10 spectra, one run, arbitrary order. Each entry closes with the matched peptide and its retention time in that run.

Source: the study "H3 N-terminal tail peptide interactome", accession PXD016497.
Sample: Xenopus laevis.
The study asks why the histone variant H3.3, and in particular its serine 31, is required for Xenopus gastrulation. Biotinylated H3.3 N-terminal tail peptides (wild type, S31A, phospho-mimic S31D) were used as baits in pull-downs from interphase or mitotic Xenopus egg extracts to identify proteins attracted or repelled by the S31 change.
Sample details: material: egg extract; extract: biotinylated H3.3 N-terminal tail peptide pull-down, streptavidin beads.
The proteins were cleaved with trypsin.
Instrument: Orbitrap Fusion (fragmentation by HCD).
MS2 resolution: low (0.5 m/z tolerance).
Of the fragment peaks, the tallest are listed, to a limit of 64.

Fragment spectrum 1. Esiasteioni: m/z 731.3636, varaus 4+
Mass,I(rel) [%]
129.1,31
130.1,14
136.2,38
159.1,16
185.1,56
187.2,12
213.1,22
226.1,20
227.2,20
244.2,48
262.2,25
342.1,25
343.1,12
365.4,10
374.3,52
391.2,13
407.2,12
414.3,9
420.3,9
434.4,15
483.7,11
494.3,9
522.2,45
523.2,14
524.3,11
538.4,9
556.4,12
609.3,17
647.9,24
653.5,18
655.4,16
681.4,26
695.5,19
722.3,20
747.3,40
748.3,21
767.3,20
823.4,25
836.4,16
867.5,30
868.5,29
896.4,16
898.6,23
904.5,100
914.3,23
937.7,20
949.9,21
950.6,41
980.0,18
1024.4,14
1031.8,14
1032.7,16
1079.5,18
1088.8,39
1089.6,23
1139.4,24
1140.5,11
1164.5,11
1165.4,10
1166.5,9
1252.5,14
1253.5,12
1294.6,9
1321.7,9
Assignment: LVSRPQWVLYQYHIDYNPQMESR
Estimated confidence: 99%
Interpreted peaks: y21³⁺ (904.5), a2 (185.1), y6²⁺ (374.3), y4 (522.2), y6 (747.3), b17²⁺ (1088.8), imm Y (136.2), b7 (867.5), b6 (681.4), y2 (262.2), y9 (1139.4), b2 (213.1), y6 M+1 (748.3), b15²⁺ (949.9), b12²⁺ (767.3), y11²⁺ (695.5), b9 or b17-H2O²⁺ (1079.5), imm W (159.1), b13²⁺ (836.4), b7²⁺ (434.4), b16²⁺ (1031.8), y4 M+1 (523.2), y10 (1252.5), y8 (1024.4), y3 (391.2), y10 M+1 (1253.5), b8²⁺ (483.7), y9 M+1 (1140.5)
Eluted at 64.4 min

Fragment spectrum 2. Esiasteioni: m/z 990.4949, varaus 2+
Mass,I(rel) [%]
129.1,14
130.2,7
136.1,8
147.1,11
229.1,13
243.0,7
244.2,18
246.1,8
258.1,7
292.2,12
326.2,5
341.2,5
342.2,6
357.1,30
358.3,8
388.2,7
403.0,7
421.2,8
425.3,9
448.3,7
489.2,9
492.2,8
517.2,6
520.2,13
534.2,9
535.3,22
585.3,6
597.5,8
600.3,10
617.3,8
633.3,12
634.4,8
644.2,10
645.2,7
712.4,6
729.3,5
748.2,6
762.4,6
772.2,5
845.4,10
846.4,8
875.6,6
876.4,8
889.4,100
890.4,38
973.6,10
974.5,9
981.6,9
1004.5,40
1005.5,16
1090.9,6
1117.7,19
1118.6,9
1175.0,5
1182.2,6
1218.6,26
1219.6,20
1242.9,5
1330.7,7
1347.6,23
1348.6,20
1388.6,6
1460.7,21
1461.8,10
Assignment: VEQYLETIDPGTVSSDVK
Estimated confidence: 99%
Interpreted peaks: y9 (889.4), y10 (1004.5), y9 M+1 (890.4), b3 (357.1), y12 (1218.6), y13 (1347.6), y5 (535.3), y14 (1460.7), y12 M+1 (1219.6), y13 M+1 (1348.6), y11 (1117.7), y10 M+1 (1005.5), y1-H2O (129.1), b4 (520.2), b2 (229.1), b5 (633.3), y1 (147.1), b7-H2O (845.4), y14 M+1 (1461.8), p-H2O²⁺ (981.6), y11 M+1 (1118.6), y6 (634.4), imm Y (136.1), y16²⁺ (876.4), a4 (492.2), y2 (246.1), y6-NH3 (617.3), b3 M+1 (358.3), y4 (448.3), y13-NH3 (1330.7), y5-H2O (517.2), b6 (762.4)
Eluted at 64.2 min

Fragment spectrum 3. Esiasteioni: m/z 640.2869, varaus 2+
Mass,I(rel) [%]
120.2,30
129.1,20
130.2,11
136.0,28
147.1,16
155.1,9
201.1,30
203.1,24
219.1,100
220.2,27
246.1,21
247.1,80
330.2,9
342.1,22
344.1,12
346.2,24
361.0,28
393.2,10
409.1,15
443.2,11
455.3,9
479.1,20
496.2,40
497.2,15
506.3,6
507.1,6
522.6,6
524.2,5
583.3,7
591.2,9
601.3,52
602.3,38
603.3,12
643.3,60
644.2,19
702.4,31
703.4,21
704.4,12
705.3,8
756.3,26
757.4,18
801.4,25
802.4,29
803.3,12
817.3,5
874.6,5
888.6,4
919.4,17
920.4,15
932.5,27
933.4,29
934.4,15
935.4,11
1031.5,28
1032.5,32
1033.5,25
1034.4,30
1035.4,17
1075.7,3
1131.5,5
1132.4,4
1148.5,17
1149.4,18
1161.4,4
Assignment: MNDYIFSFDK
Estimated confidence: 99%
Interpreted peaks: y5 (643.3), y4 (496.2), y8 (1034.4), b3 (361.0), imm Y (136.0), y6 (756.3), b2 (246.1), y1-H2O (129.1), y4-NH3 (479.1), y5 M+1 (644.2), y9 (1148.5), y7 (919.4), y8 M+1 (1035.4), y1 (147.1), y3 (409.1), y4 M+1 (497.2), b3-NH3 (344.1), b4-H2O (506.3), y9-NH3 (1131.5), b4 (524.2), y9-NH3 M+1 (1132.4)
Eluted at 68.7 min

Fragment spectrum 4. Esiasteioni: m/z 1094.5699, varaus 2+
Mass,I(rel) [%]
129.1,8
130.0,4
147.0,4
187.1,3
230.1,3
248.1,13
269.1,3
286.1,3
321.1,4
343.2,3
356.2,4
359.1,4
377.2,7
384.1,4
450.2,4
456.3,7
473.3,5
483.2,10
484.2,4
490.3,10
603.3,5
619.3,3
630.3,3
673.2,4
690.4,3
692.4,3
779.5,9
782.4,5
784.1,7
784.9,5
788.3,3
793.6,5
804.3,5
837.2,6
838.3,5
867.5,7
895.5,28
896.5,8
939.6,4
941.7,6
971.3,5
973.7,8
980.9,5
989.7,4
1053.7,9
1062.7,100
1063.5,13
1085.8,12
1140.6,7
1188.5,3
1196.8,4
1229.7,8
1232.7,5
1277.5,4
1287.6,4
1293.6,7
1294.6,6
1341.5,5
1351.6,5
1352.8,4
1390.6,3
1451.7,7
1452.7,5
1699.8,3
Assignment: IEGRPGATLPPM[Oxidation]DFSILETK
Estimated confidence: 99%
Interpreted peaks: b9 (895.5), y2 (248.1), p-H2O²⁺ (1085.8), y4 (490.3), y18²⁺ (973.7), b9 M+1 (896.5), y1-H2O (129.1), b4 (456.3), a9 (867.5), y11 (1293.6), y3 (377.2), y11 M+1 (1294.6), y4-NH3 (473.3), b13 (1351.6), y5 (603.3), b8 (782.4), y1 (147.0), b13 M+1 (1352.8), y3-H2O (359.1), y2-H2O (230.1), y6 (690.4)
Eluted at 65.2 min

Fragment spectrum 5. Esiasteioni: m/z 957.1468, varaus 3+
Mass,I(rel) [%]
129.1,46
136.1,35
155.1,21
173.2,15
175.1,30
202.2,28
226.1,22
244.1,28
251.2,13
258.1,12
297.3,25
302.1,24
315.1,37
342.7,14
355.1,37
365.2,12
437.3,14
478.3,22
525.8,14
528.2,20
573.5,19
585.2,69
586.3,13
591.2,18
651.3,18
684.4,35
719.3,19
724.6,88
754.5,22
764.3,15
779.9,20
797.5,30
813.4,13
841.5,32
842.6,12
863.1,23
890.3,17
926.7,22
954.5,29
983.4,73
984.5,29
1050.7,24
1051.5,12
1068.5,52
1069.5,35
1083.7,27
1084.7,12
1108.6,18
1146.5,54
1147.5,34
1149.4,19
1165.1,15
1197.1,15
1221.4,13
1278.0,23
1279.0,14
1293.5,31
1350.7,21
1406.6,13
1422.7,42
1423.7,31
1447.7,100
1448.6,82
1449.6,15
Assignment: NSIYLLHINPQEPGFYGELVGHTDR
Estimated confidence: 99%
Interpreted peaks: y13 (1447.7), y13²⁺ (724.6), y13 M+1 (1448.6), y9 (983.4), y5 (585.2), y10 (1146.5), b9 (1068.5), b12 (1422.7), b3 (315.1), y6 (684.4), imm Y (136.1), b9 M+1 (1069.5), y10 M+1 (1147.5), b7 (841.5), b12 M+1 (1423.7), y11 (1293.5), y7 (797.5), y1 (175.1), b8 (954.5), y9 M+1 (984.5), b2 (202.2), y19²⁺ (1083.7), y22²⁺ (1278.0), b4 (478.3), y12 (1350.7), b14-H2O²⁺ or y14-H2O²⁺ (779.9), y4 (528.2), b5 (591.2), y23³⁺ (890.3), y21²⁺ (1197.1), y6²⁺ (342.7), a7 (813.4), y5 M+1 (586.3), b7 M+1 (842.6)
Eluted at 76.3 min

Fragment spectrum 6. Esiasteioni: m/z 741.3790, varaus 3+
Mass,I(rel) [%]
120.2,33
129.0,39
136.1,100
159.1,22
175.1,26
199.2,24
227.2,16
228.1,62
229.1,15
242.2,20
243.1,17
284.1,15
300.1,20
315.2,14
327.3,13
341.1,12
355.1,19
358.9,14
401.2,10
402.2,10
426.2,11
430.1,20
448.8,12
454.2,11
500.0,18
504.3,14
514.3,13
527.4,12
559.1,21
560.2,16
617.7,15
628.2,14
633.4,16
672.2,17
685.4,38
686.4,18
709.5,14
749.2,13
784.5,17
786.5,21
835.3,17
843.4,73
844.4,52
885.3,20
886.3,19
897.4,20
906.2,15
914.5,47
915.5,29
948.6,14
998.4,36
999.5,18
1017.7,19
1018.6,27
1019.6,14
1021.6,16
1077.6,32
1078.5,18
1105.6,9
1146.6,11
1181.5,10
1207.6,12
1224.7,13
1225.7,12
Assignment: VQVPNCDEIFYAGTGNLLLR
Estimated confidence: 99%
Interpreted peaks: imm Y (136.1), y8 (843.4), b2 (228.1), y9 (914.5), y6 (685.4), b9 (998.4), imm F (120.2), y10 (1077.6), y9 M+1 (915.5), y1 (175.1), y7 (786.5), b8 (885.3), y6 M+1 (686.4), y10 M+1 (1078.5), b9 M+1 (999.5), y17²⁺ (948.6), y4 (514.3), b3 (327.3), y11 (1224.7), y11 M+1 (1225.7), y3 (401.2)
Eluted at 102.0 min

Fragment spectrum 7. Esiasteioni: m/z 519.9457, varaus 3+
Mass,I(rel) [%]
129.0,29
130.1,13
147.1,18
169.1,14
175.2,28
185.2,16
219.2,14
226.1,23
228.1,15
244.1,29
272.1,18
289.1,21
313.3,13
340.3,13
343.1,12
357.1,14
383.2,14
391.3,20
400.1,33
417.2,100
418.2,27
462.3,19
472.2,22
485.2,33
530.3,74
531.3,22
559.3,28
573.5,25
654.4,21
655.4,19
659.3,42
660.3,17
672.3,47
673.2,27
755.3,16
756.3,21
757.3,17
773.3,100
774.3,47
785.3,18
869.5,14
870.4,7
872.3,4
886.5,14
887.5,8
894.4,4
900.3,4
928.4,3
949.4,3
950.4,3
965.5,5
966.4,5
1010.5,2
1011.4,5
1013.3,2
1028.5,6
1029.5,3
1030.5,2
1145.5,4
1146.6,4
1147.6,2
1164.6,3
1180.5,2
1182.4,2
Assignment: DKVESIINEIQNR
Estimated confidence: 99%
Interpreted peaks: y6 (773.3), y3 (417.2), y4 (530.3), y6 M+1 (774.3), b6 (672.3), y5 (659.3), y3-NH3 (400.1), b2 (244.1), b5 (559.3), y1 (175.2), y3 M+1 (418.2), b6 M+1 (673.2), b2-H2O (226.1), b4 (472.2), y6-NH3 (756.3), y2 (289.1), b7 (785.3), y2-NH3 (272.1), y5 M+1 (660.3), y6-H2O (755.3), y7 (886.5), b3 (343.1), y7 M+1 (887.5), b9 (1028.5), b9-NH3 (1011.4), b9 M+1 (1029.5), b9-H2O (1010.5)
Eluted at 54.4 min

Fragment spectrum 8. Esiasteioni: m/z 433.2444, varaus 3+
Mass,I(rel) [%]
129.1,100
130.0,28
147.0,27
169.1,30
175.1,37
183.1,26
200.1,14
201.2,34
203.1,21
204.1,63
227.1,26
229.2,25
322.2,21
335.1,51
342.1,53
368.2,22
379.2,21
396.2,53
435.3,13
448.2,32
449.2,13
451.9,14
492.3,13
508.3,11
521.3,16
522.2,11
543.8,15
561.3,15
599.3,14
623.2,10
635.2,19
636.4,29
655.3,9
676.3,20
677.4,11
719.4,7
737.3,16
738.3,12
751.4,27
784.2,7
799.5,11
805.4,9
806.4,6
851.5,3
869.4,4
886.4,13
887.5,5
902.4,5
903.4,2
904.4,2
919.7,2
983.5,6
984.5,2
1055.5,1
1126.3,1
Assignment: KAPVPEDLLMGK
Estimated confidence: 99%
Interpreted peaks: y1-H2O (129.1), y2 (204.1), b4 (396.2), y3 (335.1), y4 (448.2), y1 (147.0), b2-NH3 (183.1), a4 (368.2), b4-NH3 (379.2), y6 (676.3), b7 (737.3), y5 (561.3), b2 (200.1), y8²⁺ (451.9), y9-H2O²⁺ (492.3), y6 M+1 (677.4), y7 (805.4), b7-H2O (719.4), y9-H2O (983.5), y8 (902.4), y8 M+1 (903.4)
Eluted at 42.1 min

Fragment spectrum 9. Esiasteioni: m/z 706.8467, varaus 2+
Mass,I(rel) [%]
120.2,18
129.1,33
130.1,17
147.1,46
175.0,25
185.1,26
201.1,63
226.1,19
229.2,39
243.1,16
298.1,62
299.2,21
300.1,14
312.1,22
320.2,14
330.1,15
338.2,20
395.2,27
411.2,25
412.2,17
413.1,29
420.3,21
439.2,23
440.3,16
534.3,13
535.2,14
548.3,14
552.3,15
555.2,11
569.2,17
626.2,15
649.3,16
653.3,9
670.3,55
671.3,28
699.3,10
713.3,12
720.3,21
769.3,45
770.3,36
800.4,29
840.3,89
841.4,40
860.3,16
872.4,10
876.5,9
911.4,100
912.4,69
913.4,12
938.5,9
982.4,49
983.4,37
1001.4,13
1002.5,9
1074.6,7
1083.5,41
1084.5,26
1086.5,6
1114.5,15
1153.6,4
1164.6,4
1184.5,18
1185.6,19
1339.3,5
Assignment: DLTTAAAVTQCYR
Estimated confidence: 99%
Interpreted peaks: y8 (911.4), y7 (840.3), y8 M+1 (912.4), a2 (201.1), y5 (670.3), y9 (982.4), y6 (769.3), y10 (1083.5), y7 M+1 (841.4), b2 (229.2), y9 M+1 (983.4), b4-H2O (413.1), y5 M+1 (671.3), y10 M+1 (1084.5), y1 (175.0), b3-H2O (312.1), y2 (338.2), y11 (1184.5), y4 (569.2), y12²⁺ (649.3), b7-H2O (626.2), y4-NH3 (552.3), b3 (330.1), y2-H2O (320.2), b6-H2O (555.2), y5-NH3 (653.3)
Eluted at 54.9 min

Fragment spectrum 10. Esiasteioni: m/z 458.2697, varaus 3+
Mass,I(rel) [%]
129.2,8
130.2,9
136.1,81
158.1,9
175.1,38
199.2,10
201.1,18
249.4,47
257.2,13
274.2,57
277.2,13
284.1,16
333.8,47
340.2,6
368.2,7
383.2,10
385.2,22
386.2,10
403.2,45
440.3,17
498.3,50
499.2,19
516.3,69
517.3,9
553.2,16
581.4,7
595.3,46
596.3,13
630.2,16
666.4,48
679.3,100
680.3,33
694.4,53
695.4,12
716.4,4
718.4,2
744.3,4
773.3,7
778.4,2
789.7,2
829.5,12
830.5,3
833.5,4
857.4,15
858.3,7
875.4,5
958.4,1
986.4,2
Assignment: ILRDPVYLEVR
Estimated confidence: 99%
Interpreted peaks: y5 (679.3), imm Y (136.1), y4 (516.3), y2 (274.2), b6 (694.4), b4 (498.3), b5 (595.3), y3 (403.2), y1 (175.1), y5 M+1 (680.3), y3-H2O (385.2), y10²⁺ (630.2), b7 (857.4), b5 M+1 (596.3), y2-NH3 (257.2), b6 M+1 (695.4), b3 (383.2), a2 (199.2), y4 M+1 (517.3), y1-NH3 (158.1), b7 M+1 (858.3), y5²⁺ (340.2), y7 (875.4), y6 (778.4)
Eluted at 42.5 min